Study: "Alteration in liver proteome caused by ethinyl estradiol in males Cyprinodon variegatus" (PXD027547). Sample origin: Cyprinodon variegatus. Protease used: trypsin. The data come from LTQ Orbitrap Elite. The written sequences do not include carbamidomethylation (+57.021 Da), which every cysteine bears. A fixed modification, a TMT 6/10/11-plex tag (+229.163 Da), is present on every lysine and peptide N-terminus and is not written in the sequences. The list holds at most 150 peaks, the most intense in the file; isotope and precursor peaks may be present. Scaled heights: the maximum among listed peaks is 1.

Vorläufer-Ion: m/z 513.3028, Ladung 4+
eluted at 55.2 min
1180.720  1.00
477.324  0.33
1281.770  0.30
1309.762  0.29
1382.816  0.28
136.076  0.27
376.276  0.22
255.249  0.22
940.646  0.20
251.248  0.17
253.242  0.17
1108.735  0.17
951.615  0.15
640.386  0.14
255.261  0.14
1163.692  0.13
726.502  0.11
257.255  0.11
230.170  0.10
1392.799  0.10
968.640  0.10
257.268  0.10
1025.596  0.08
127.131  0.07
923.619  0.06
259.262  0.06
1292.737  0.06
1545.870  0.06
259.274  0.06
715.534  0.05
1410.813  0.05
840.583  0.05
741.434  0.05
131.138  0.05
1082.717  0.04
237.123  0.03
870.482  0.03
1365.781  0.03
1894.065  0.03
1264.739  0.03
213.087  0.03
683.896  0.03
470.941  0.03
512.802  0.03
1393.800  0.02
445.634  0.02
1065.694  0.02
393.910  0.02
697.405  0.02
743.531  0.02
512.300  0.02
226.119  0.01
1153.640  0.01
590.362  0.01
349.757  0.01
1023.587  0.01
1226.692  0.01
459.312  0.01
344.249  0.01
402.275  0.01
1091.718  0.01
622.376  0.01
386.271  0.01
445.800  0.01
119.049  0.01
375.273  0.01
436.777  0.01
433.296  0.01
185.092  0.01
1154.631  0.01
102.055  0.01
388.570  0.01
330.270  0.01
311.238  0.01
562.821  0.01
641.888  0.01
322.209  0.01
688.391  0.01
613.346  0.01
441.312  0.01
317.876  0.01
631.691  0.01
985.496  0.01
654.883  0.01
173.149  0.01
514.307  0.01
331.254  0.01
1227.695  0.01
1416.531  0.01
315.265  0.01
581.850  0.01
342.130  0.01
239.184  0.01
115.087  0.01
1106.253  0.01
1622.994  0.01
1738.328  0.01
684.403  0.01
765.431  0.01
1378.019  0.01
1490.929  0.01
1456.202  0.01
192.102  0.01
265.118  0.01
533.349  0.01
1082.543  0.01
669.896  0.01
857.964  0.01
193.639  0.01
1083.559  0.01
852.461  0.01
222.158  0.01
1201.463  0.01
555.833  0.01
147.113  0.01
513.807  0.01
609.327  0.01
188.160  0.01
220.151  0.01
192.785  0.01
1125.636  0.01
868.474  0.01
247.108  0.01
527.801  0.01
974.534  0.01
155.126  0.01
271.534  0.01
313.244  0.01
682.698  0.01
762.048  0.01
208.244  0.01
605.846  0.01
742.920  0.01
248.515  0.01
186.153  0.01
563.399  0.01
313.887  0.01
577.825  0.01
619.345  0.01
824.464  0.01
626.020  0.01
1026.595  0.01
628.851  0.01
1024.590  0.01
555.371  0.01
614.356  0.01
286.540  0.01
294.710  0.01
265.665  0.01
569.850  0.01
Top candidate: RKPQPDETYTK
Conf.: almost certain
Competing matches: none close
PTMs: only the fixed ones | Monoisotopic mass: 2049.1827 Da | Error: -0.3 ppm | Share of listed intensity explained: 67% | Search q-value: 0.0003 | Protein match: Glutathione S-transferase (A0A3Q2GP25) | Residues: 200-210 | Species: Cyprinodon variegatus | Measured neutral mass: 2049.182 Da | Residues the ladder does not order: none
Identified fragments: 1180.72 b6, 477.32 y2, 1281.77 a7, 1309.76 b7, 1382.82 a8, 136.08 imm Y, 376.28 y1, 940.65 a4, 951.62 b4-17, 640.39 y3, 1163.69 b6-17, 726.50 b2-17, 230.17 intact tag, 1392.80 b8-18, 968.64 b4, 1025.60 precursor(2+), 127.13 reporter, 1292.74 b7-17, 715.53 a2, 1410.81 b8, 840.58 b3, 741.43 y4, 131.14 reporter, 237.12 internal TY-28, 870.48 y5, 213.09 internal PD, 470.94 b8(3+), 1393.80 b8-18 iso1, 1065.69 b5, 743.53 b2, 226.12 internal PQ, 459.31 y2-18, 622.38 y3-18, 386.27 b1, 185.09 internal PD-28, 102.06 imm E, 985.50 y6, 342.13 internal PDE, 265.12 internal TY, 533.35 b5(2+), 193.64 b1(2+), 852.46 y5-18, 247.11 internal TY-18, 248.52 b2(3+)